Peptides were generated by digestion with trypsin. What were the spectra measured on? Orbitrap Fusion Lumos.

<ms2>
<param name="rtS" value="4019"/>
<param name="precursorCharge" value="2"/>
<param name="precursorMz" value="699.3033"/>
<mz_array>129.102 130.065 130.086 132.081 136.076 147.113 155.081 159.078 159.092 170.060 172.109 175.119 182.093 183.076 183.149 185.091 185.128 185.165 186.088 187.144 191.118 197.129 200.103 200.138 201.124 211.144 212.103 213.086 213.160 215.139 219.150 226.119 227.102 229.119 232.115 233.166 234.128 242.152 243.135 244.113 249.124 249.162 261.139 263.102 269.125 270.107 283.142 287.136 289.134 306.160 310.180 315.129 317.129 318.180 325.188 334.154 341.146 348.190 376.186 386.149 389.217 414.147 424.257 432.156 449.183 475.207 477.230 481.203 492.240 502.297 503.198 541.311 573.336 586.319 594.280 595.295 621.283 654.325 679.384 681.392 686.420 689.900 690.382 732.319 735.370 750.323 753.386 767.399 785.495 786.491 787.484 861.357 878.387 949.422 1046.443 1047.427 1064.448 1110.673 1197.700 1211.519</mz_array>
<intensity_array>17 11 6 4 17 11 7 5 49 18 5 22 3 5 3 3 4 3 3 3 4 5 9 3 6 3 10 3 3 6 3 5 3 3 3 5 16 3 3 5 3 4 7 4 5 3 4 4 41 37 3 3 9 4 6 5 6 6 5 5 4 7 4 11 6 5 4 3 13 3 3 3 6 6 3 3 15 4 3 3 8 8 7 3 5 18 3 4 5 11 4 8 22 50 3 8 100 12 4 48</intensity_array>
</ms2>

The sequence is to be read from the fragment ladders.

Precursor record: m/z 699.3033 | charge 2+ | neutral mass 1396.592 Da.

y ladder (C-terminus first), start = water + proton (19.018):
y1 175.119: +156.101 = R
y2 306.160: +131.041 = M
y3 492.240: +186.080 = W
y4 621.283: +129.043 = E
y5 750.323: +129.040 = E
y6 878.387: +128.064 = Q
y7 949.422: +71.035 = A
y8 1064.448: +115.026 = D
y9 1211.519: +147.071 = F
Delta (MH+ - last y): 186.08 = W

b ions, from the N-terminus, starting at a proton (1.007):
b2 334.154: +333.147 = maybe F + W; order not shown
b3 449.183: +115.029 = D

Match = WFDAQEEWMR, mass (calc.) = 1396.587 Da.

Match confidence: 0.99
Fragment annotation:
- immonium W, 159.09
- y1, 175.12
- internal FD, 263.10
- y2-NH3, 289.13
- y2, 306.16
- internal DAQ, 315.13
- b2, 334.15
- b3, 449.18
- y3, 492.24
- y4, 621.28
- y5-H2O, 732.32
- y5, 750.32
- y6-NH3, 861.36
- y6, 878.39
- y7, 949.42
- y8-H2O, 1046.44
- y8-NH3, 1047.43
- y8, 1064.45
- y9, 1211.52
Likely also present: QASPNIVIALAGNK (2+, m/z 698.41): y1 147.11, b2 200.10, b3 287.14, y3 318.18, y4 389.22, y5 502.30, y6 573.34, y7 686.42, y8 785.50